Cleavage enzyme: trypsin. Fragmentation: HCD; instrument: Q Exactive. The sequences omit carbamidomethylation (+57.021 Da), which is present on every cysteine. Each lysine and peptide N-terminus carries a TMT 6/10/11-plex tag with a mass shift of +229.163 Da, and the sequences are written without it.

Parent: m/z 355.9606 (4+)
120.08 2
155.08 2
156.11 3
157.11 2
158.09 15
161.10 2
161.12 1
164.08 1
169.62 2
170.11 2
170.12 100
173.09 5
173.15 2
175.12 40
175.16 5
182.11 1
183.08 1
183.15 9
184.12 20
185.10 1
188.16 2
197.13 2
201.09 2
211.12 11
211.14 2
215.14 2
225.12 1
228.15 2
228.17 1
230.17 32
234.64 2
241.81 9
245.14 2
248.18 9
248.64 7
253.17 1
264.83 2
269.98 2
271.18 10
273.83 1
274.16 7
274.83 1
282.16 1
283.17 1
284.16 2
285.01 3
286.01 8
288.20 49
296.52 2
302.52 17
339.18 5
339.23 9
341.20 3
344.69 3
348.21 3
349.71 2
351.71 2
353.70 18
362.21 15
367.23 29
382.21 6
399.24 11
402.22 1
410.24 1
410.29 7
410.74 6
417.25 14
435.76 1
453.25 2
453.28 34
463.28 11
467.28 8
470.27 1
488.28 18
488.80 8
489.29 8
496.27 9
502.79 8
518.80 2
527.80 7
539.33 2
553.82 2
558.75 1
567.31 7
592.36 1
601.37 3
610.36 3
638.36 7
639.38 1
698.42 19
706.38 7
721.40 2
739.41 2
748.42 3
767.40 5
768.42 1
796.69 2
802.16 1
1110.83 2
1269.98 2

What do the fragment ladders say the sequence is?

The precursor sits at m/z 355.9606 with charge 4+, so the neutral mass is 1419.813 Da.

y ladder from the C-terminus, baseline water + proton = 19.018:
y1 175.12: +156.10 = R
y2 288.20: +113.08 = L/I
y3 417.25: +129.05 = E
y4 488.28: +71.03 = A
y5 601.37: +113.09 = L/I
y6 698.42: +97.05 = P
MH+ - last y ion: 722.40 = a gap of unknown composition

The b-ion series, read from the N-terminus, with a start of 1.007 (one proton):
b1 367.23: +366.22 = H with the terminal +229.16
b2 496.27: +129.04 = E
b3 567.31: +71.04 = A

Joining the ladders at b 567.31 and y 698.42: 156.10 = R

We match the spectrum to HEARPLAELR, calculated mass 1419.815 Da. The ladders do not distinguish L from I.

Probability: 99%
Ion assignments:
y1-H2O: 157.11
y1-NH3: 158.09
int EA-CO: 173.09
y1: 175.12
int EA-H2O: 183.08
int PL-CO: 183.15
b1(2+): 184.12
int EA: 201.09
int PL: 211.14
int AR: 228.15
whole tag: 230.17
b4(3+): 241.81
b2(2+): 248.64
y2-NH3: 271.18
b5(3+): 274.16
b3(2+): 284.16
y2: 288.20
a1: 339.23
y6-NH3(2+): 341.20
y6(2+): 349.71
b4-NH3(2+): 353.70
b4(2+): 362.21
b1: 367.23
y3-H2O: 399.24
b5-NH3(2+): 402.22
b5(2+): 410.74
y3: 417.25
y8(2+): 463.28
b6(2+): 467.28
y4-H2O: 470.27
y4: 488.28
b2: 496.27
b7(2+): 502.79
y9-H2O(2+): 518.80
y9(2+): 527.80
b3: 567.31
y5: 601.37
y6: 698.42
b4-NH3: 706.38